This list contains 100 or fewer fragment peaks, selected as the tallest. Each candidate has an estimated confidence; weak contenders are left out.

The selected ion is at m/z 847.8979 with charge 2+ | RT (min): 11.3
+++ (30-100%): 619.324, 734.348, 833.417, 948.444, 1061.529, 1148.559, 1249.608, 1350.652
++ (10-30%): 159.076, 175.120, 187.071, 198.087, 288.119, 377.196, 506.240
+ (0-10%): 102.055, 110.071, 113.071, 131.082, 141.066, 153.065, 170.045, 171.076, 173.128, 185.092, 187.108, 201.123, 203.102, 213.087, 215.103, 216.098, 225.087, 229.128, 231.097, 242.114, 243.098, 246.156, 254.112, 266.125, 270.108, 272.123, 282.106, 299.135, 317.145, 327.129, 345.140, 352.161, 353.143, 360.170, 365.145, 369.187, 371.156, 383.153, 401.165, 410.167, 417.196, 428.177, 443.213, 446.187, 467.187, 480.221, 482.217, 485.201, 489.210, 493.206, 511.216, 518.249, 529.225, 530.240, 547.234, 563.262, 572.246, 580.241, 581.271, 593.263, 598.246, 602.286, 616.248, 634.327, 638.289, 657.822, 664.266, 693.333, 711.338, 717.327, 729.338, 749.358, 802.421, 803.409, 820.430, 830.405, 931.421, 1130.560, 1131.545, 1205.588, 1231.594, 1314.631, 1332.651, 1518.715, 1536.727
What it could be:
  GTGETTSIDVDLEMAR, high, 99%
Chemical formula: C68H115N19O29S; Bond coverage: 14 of 15; Measured neutral mass: 1693.781 Da; Order not fixed by the main ion series: G1-T2
Assigned peaks:
* 175.120 = y1
* 246.156 = y2
* 377.196 = y3
* 506.240 = y4
* 619.324 = y5
* 734.348 = y6
* 833.417 = y7
* 948.444 = y8
* 1061.529 = y9
* 1148.559 = y10
* 1249.608 = y11
* 1350.652 = y12
* 1536.727 = y14
* 159.076 = b2
* 216.098 = b3
* 345.140 = b4
* 446.187 = b5
* 547.234 = b6
* 229.128 = y2-NH3
* 360.170 = y3-NH3
* 489.210 = y4-NH3
* 717.327 = y6-NH3
* 931.421 = y8-NH3
* 1231.594 = y11-H2O
* 1332.651 = y12-H2O
* 1518.715 = y14-H2O
* 141.066 = b2-H2O
* 198.087 = b3-H2O
* 327.129 = b4-H2O
* 428.177 = b5-H2O
* 529.225 = b6-H2O
* 729.338 = b8-H2O
* 131.082 = a2
* 317.145 = a4
* 173.128 = internal-SI-CO
* 185.092 = internal-TT-H2O
* 187.071 = internal-GE
* 187.108 = internal-DV-CO
* 201.123 = internal-SI
* 203.102 = internal-TT
* 213.087 = internal-ET-H2O
* 215.103 = internal-DV
* 231.097 = internal-ET
* 270.108 = internal-TGE-H2O
* 288.119 = internal-TGE
* 417.196 = internal-TSID
* 443.213 = internal-IDVD
* 102.055 = immonium E

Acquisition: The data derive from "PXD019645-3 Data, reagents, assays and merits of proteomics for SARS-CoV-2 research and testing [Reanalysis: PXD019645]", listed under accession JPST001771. Experimental condition: material: cells. The peptides come from proteins digested with trypsin. The mass spectrometer used for acquisition was Orbitrap Fusion Lumos.